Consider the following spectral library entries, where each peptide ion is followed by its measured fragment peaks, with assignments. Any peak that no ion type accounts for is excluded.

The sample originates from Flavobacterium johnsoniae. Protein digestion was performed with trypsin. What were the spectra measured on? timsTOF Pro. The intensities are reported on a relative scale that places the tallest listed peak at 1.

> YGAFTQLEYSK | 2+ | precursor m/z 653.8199
221.090 0.24 b2 / 234.142 0.07 y2 / 292.128 0.35 b3
359.172 0.06 int(FTQ-H2O) / 377.182 0.06 int(FTQ) / 397.208 0.24 y3
411.202 0.13 a4 / 439.195 0.04 b4 / 472.239 0.05 int(TQLE)
490.265 0.03 int(FTQL) / 508.237 0.05 y4-H2O / 512.246 0.07 a5
522.235 0.09 b5-H2O / 526.249 0.32 y4 / 540.247 0.07 b5
621.322 0.04 y5-H2O / 639.336 0.34 y5 / 650.284 0.09 b6-H2O
668.301 0.08 b6 / 753.395 0.04 a7 / 764.366 0.04 b7-NH3
767.393 0.44 y6 / 781.384 0.03 b7 / 850.430 0.04 y7-H2O
868.441 1.00 y7 / 892.425 0.03 b8-H2O / 910.435 0.05 b8
997.496 0.04 y8-H2O / 998.485 0.05 y8-NH3 / 1015.509 0.85 y8
1086.548 0.25 y9 / 1125.551 0.10 y10-H2O / 1143.569 0.56 y10
1306.632 0.45 precursor
Chance of being right: 0.99

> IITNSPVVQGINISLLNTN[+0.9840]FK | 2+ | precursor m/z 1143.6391
294.181 0.02 y2 / 409.206 0.03 y3 / 416.216 0.02 int(ITNS)
442.268 0.02 b4 / 510.257 0.04 y4 / 511.280 0.03 b5-H2O
529.296 0.05 b5 / 624.298 0.04 y5 / 697.428 0.01 a7
707.416 0.01 b7-H2O / 725.421 0.03 b7 / 737.383 0.10 y6
807.464 0.05 b8-NH3 / 850.474 0.04 y7 / 937.507 0.02 y8
938.504 0.02 y8 isotope / 1122.665 0.01 b11 / 1164.627 0.02 y10
1165.633 0.02 y10 isotope / 1462.817 0.04 y13 / 2286.269 1.00 precursor
Chance of being right: 0.95

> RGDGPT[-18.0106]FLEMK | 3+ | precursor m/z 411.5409
197.100 0.09 b2-NH3 / 278.155 0.16 y2 / 329.155 0.45 b3
369.146 0.08 b4-NH3 / 386.177 1.00 b4 / 389.184 0.57 y3-H2O
473.236 0.06 int(T[-18.0106]FLE) / 483.234 0.13 b5 / 520.280 0.09 y4
667.343 0.10 y5 / 685.344 0.09 a7 / 713.334 0.30 b7
798.425 0.36 a8 / 826.415 0.27 b8 / 955.464 0.13 b9
1059.503 0.10 y10-NH3
Chance of being right: 0.90

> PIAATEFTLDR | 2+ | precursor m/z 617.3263
211.141 0.06 b2 / 353.219 0.18 b4 / 504.275 0.18 y4
651.349 0.06 y5 / 780.384 0.06 y6 / 881.436 0.33 y7
952.471 0.16 y8 / 1005.504 0.13 y9-H2O / 1023.511 1.00 y9
1136.610 0.09 y10
Chance of being right: 0.99

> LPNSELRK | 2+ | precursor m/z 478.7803
303.212 0.04 y2 / 405.730 0.02 b7++ / 416.297 0.07 y3
428.179 0.02 int(PNSE) / 545.340 0.04 y4 / 614.358 0.01 y5-H2O
632.374 0.24 y5 / 729.385 0.06 y6-NH3 / 746.415 0.51 y6
826.441 0.15 y7-NH3 / 843.467 1.00 y7 / 956.551 0.42 precursor
Chance of being right: 0.99